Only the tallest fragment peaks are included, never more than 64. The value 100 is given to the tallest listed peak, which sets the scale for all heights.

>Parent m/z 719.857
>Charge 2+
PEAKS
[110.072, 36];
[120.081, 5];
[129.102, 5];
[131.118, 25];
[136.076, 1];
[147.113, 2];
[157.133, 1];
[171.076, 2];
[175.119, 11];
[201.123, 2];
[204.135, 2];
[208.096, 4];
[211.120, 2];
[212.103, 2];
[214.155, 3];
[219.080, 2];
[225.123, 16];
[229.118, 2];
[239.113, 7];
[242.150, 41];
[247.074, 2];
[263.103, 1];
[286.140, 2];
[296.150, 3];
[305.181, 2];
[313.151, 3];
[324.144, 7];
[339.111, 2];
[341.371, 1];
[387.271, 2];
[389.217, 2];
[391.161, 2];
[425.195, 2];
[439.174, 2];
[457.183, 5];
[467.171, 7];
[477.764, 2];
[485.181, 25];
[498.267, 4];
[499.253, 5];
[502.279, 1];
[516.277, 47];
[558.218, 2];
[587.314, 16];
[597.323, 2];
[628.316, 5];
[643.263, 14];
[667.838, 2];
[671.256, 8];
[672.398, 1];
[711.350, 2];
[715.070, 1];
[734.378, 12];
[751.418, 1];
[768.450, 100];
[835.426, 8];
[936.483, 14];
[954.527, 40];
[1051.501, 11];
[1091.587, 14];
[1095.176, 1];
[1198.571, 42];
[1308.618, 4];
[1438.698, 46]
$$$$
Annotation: y1 +R = 175.119; y3 +VI = 387.271; y6 +PFH = 768.450; y7 +W = 954.527; y7++ = 477.764; y8 +H = 1091.587; b2 +DM = 247.074; b4 +TH = 485.181; b5 +W = 671.256; y6-NH3 = 751.418; b4-H2O = 467.171; a2 = 219.080; a4 = 457.183; a5 = 643.263; p-NH3++ = 711.350; p = 1438.698; int TH-CO = 211.120; int TH = 239.113; int HW-CO = 296.150; int HW = 324.144; int THW = 425.195; immonium H = 110.072; immonium F = 120.081
Sequence: DMTHWPFHVIR
Posterior probability: 99%
Calculated monoisotopic mass: 1437.6976 Da
Bond coverage: 6 of 10
Taxon: Nematostella vectensis
Precursor neutral mass: 1437.699 Da

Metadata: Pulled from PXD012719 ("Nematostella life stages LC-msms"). Derived from Nematostella vectensis. Protease for the digest: trypsin. Tandem mass spectra were obtained on Q Exactive. Processing: isotope clusters collapsed and converted to charge 1; other peaks left as measured.